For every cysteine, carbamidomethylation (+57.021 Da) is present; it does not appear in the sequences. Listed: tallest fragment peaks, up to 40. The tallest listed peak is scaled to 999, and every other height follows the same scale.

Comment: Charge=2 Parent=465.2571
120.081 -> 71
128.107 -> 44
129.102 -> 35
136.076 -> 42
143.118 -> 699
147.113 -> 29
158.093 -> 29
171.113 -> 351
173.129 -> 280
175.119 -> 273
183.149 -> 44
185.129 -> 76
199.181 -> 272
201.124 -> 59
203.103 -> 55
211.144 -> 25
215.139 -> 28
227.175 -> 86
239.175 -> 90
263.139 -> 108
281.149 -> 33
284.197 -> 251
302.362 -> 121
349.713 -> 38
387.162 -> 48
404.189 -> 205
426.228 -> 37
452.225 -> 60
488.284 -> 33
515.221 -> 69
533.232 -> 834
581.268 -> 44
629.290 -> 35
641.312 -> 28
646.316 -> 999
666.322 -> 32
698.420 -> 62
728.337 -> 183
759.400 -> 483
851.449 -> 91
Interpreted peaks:
143.118,a2
158.093,y1-NH3
171.113,b2
175.119,y1
199.181,int. LL-CO
227.175,int. LL
284.197,b3
387.162,y3-NH3
404.189,y3
515.221,y4-H2O
533.232,y4
629.290,y5-NH3
646.316,y5
759.400,y6
Sequences that fit:
1. GLLLENDR: confident, 99%
Mods: none; Share of listed intensity explained: 73%; Backbone bonds with an ion: 5 of 7; Observed mass: 928.500 Da

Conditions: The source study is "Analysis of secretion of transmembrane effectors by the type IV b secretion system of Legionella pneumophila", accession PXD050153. Taxonomy: Legionella pneumophila. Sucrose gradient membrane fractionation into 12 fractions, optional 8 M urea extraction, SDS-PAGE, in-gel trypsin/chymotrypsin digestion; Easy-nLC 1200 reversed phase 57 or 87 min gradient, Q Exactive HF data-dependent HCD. Enzyme: trypsin. Fragmentation type: HCD.